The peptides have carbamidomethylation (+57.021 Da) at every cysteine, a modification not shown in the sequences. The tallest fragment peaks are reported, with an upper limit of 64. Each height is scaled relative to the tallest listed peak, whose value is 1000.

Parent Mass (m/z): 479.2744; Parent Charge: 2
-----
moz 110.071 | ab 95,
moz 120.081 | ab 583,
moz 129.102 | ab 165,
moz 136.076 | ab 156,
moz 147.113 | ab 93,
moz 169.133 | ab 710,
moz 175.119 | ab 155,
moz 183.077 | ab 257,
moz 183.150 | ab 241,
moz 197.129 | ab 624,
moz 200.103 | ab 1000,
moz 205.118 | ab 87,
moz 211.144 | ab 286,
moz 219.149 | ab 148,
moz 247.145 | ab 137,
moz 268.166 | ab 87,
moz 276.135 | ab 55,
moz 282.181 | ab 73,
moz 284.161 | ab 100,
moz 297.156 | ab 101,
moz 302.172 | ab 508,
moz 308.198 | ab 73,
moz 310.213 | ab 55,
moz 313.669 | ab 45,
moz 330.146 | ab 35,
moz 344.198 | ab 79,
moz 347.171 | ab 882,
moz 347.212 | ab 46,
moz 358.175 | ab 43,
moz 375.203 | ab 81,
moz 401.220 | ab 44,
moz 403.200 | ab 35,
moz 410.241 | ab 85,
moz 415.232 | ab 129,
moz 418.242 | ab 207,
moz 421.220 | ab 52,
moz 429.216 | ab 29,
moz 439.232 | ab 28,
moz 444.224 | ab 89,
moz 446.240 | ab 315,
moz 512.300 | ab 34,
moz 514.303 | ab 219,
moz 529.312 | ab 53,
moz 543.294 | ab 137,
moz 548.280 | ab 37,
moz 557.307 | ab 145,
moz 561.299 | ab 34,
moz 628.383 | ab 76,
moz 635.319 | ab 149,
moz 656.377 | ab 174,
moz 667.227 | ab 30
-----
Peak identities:
ion	m/z
immonium F	120.081
int VP-CO	169.133
b2-NH3+	183.077
int PL-CO	183.150
int VP	197.129
b2+	200.103
y2+	205.118
int PL	211.144
int FV-CO	219.149
int FV	247.145
int QF	276.135
y3-H2O+	284.161
y3+	302.172
int PLP	308.198
int VPL	310.213
b3-NH3+	330.146
int FVP	344.198
b3+	347.171
int QFV	375.203
a4+	418.242
b4-NH3+	429.216
b4+	446.240
b5+	543.294
a6+	628.383
b6+	656.377
Leading candidate: AQFVPLPVS
Certainty: 99%
Mods: none; Error: +1.2 ppm; Taxon: Bos taurus; Measured neutral mass: 956.534 Da; Specificity: one end was not made by the enzyme; Order not fixed by the main ion series: A1-Q2, V8-S9

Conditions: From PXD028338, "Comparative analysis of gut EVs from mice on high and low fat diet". The biological source of the sample is Mus musculus. Small intestine cultured overnight in EV-depleted RPMI; EVs isolated from the conditioned medium by differential ultracentrifugation and sucrose cushion; FASP trypsin digestion; nano-LC C18 Orbitrap positive-mode data-dependent top-15 HCD MS/MS. Sample conditions: material: small intestine-derived extracellular vesicles; treatment: high-fat diet; extract: ultracentrifugation and sucrose cushion EV pellet. Protease for the digest: trypsin. Instrument for these spectra: Q Exactive HF.